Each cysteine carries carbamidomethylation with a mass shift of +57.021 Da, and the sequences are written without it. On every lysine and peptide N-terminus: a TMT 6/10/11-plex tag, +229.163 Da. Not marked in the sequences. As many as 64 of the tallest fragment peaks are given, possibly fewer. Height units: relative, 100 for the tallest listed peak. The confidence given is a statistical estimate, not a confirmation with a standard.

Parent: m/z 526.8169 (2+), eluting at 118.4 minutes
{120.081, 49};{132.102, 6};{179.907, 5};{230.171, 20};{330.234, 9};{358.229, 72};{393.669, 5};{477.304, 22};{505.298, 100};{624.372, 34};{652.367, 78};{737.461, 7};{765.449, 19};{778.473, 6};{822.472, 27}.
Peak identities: 132.102 y(1) +L | 358.229 b(1) +Q | 505.298 b(2) +F | 652.367 b(3) +F | 765.449 b(4) +I | 822.472 b(5) +G | 330.234 a(1) | 477.304 a(2) | 624.372 a(3) | 737.461 a(4) | 120.081 immonium F | 230.171 cleaved tag
Putative IDs:
* QFFIGVL 99%
Mods: only the fixed ones
Molecular formula: C50[13C]4H82N9[15N]O11
Calculated mass: 1051.6269 Da
Explained intensity: 97%
Measured neutral mass: 1051.619 Da
Residues whose order the peaks leave open: none

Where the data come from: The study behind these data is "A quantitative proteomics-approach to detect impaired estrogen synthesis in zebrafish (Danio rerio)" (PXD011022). The material is from Danio rerio. Digest: trypsin. Spectrometer: Q Exactive.